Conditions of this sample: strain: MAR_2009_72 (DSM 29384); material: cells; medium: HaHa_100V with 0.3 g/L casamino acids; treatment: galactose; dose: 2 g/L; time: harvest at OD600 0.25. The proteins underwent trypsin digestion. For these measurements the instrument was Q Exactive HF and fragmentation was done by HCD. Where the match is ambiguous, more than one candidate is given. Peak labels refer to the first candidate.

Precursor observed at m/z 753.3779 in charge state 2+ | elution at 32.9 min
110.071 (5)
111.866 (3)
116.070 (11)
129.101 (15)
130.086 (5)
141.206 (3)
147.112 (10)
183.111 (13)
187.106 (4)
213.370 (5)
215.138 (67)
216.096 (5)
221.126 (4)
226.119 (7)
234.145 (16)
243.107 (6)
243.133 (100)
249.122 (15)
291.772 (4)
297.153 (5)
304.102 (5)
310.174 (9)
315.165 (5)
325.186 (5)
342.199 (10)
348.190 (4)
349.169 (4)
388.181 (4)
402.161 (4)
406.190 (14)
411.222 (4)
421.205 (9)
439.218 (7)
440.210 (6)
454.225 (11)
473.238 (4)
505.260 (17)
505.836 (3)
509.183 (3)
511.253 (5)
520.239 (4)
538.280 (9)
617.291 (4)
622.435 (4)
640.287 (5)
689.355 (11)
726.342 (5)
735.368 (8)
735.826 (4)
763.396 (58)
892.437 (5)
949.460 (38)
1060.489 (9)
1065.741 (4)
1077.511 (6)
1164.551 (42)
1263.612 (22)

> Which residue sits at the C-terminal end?
K, that is, lysine.

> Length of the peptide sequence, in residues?
Number of residues: 13.

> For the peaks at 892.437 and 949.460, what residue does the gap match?
They sit 57.023 apart, and that matches glycine (G) (residue mass 57.021).

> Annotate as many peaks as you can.
147.112 → y(1)+ +K
310.174 → y(2)+ +Y
439.218 → y(3)+ +E
538.280 → y(4)+ +V
763.396 → y(6)+ +PQ
892.437 → y(7)+ +E
949.460 → y(8)+ +G
1077.511 → y(9)+ +Q
129.101 → y(1)-H2O+
130.086 → y(1)-NH3+
421.205 → y(3)-H2O+
1060.489 → y(9)-NH3+
411.222 → b(4)-H2O+
325.186 → internal-PQV
454.225 → internal-EPQV
520.239 → internal-QVEY
617.291 → internal-PQVEY

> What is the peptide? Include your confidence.
VEVTQGEPQVEYK
Estimated confidence: 99%

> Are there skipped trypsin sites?
No.